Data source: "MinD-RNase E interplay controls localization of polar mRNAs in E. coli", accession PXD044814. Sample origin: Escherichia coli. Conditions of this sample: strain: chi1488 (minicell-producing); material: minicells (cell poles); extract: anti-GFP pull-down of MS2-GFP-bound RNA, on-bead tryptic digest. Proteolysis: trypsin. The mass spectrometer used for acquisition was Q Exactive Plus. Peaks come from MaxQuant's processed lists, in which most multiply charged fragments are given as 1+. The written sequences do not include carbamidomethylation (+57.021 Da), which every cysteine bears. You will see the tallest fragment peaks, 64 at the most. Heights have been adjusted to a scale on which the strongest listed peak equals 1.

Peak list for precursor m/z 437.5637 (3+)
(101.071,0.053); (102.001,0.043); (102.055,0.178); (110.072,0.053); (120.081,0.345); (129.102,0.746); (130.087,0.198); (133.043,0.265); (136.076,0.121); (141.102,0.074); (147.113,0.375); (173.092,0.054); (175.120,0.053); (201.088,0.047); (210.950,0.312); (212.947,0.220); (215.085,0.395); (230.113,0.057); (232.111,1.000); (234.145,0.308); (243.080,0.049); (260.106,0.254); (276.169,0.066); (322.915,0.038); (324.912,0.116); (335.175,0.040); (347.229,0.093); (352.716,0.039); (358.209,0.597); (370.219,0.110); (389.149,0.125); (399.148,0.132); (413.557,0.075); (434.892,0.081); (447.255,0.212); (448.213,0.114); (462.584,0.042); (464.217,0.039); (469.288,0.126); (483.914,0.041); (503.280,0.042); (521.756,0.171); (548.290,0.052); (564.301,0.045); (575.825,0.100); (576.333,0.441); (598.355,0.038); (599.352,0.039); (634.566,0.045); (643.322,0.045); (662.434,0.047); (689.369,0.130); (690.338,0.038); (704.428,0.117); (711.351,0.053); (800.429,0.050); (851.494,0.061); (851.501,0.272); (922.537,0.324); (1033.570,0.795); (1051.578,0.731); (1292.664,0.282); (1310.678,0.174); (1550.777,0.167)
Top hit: CVEAFKTQISK
Assignment confidence: 99%
Elemental formula: C57H95N15O18S
Precursor error: -0.6 ppm
Explained intensity: 67%
Bonds covered: 9 of 10
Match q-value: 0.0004
Taxon: Escherichia coli
Observed mass: 1309.669 Da
Ions assigned:
(101.071,0.053) (immonium Q); (102.001,0.043) (?); (102.055,0.178) (immonium E); (110.072,0.053) (?); (120.081,0.345) (immonium F); (129.102,0.746) (y1-H2O); (130.087,0.198) (y1-NH3); (133.043,0.265) (a1); (136.076,0.121) (?); (141.102,0.074) (?); (147.113,0.375) (y1); (173.092,0.054) (int. EA-CO); (175.120,0.053) (?); (201.088,0.047) (int. EA); (210.950,0.312) (?); (212.947,0.220) (?); (215.085,0.395) (?); (230.113,0.057) (int. TQ); (232.111,1.000) (a2); (234.145,0.308) (y2); (243.080,0.049) (?); (260.106,0.254) (b2); (276.169,0.066) (int. FK); (322.915,0.038) (?); (324.912,0.116) (?); (335.175,0.040) (?); (347.229,0.093) (y3); (352.716,0.039) (y6++); (358.209,0.597) (int. KTQ); (370.219,0.110) (?); (389.149,0.125) (b3); (399.148,0.132) (?); (413.557,0.075) (?); (434.892,0.081) (?); (447.255,0.212) (?); (448.213,0.114) (?); (462.584,0.042) (?); (464.217,0.039) (?); (469.288,0.126) (?); (483.914,0.041) (?); (503.280,0.042) (?); (521.756,0.171) (?); (548.290,0.052) (?); (564.301,0.045) (?); (575.825,0.100) (y10++); (576.333,0.441) (y5); (598.355,0.038) (?); (599.352,0.039) (?); (634.566,0.045) (?); (643.322,0.045) (?); (662.434,0.047) (?); (689.369,0.130) (?); (690.338,0.038) (?); (704.428,0.117) (y6); (711.351,0.053) (?); (800.429,0.050) (?); (851.494,0.061) (?); (851.501,0.272) (y7); (922.537,0.324) (y8); (1033.570,0.795) (y9-H2O); (1051.578,0.731) (y9); (1292.664,0.282) (?); (1310.678,0.174) (precursor); (1550.777,0.167) (?)